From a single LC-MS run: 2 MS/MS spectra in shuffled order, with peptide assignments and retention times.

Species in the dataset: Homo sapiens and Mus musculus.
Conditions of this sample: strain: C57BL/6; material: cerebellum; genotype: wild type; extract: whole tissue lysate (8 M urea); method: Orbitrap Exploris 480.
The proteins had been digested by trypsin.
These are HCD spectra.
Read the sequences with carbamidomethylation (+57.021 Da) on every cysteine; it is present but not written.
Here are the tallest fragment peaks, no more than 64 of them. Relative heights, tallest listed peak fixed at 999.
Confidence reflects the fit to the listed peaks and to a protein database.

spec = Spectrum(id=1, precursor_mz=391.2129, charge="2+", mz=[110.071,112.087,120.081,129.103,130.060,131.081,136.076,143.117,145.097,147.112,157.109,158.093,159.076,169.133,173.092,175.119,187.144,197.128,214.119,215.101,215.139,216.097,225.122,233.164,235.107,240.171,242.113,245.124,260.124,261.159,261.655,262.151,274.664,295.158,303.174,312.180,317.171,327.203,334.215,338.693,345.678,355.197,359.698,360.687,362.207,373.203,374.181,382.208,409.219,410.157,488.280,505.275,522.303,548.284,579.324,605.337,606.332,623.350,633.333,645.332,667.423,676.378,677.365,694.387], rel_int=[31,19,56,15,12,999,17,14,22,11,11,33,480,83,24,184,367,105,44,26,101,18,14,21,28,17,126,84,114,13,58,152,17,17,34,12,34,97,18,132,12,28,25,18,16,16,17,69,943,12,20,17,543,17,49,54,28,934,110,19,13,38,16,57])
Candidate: SATLFSR
Match confidence: very strong, 99%
Ions assigned: 112.087 -> Imm-R-NH3 | 120.081 -> Imm-F | 131.081 -> a2 | 145.097 -> int AT-CO | 157.109 -> y1-H2O | 158.093 -> y1-NH3 | 159.076 -> b2 | 173.092 -> int AT | 175.119 -> y1 | 187.144 -> int TL-CO | 197.128 -> int TL-H2O | 215.139 -> int TL | 233.164 -> int LF-CO | 235.107 -> int FS | 242.113 -> b3-H2O | 245.124 -> y2-NH3 | 260.124 -> b3 | 261.159 -> int LF | 261.655 -> y4++ | 262.151 -> y2 | 303.174 -> y5-H2O++ | 312.180 -> y5++ | 338.693 -> y6-H2O++ | 355.197 -> b4-H2O | 362.207 -> int TLF | 382.208 -> prec-H2O++ | 409.219 -> y3 | 505.275 -> y4-NH3 | 522.303 -> y4 | 605.337 -> y5-H2O | 623.350 -> y5 | 676.378 -> y6-H2O | 677.365 -> y6-NH3 | 694.387 -> y6
RT (min): 27.3

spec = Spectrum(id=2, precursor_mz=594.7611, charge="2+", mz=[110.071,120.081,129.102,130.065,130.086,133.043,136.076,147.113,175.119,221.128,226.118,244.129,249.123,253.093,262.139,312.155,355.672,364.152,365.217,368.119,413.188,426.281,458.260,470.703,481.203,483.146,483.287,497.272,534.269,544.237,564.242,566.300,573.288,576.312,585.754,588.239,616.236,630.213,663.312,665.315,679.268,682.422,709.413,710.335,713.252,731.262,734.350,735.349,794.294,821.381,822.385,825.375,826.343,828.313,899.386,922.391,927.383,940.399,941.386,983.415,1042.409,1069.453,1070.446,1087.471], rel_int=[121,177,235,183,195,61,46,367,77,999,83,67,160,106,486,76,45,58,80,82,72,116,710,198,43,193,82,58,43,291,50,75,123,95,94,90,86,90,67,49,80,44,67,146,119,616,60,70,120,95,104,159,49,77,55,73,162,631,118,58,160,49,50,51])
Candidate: TFDDHDPVDK
Match confidence: very strong, 99%
Ions assigned: 110.071 -> Imm-H | 120.081 -> Imm-F | 129.102 -> y1-H2O | 130.086 -> y1-NH3 | 147.113 -> y1 | 221.128 -> a2 | 244.129 -> y2-H2O | 249.123 -> b2 | 253.093 -> int DH | 262.139 -> y2 | 312.155 -> int DPV | 364.152 -> b3 | 368.119 -> int DDH | 413.188 -> y7++ | 458.260 -> y4 | 470.703 -> y8++ | 483.146 -> int DDHD | 544.237 -> y9++ | 573.288 -> y5 | 585.754 -> prec-H2O++ | 588.239 -> a5 | 616.236 -> b5 | 713.252 -> b6-H2O | 731.262 -> b6 | 825.375 -> y7 | 828.313 -> b7 | 899.386 -> a8 | 922.391 -> y8-H2O | 927.383 -> b8 | 940.399 -> y8 | 1042.409 -> b9 | 1069.453 -> y9-H2O | 1070.446 -> y9-NH3 | 1087.471 -> y9
RT (min): 48.9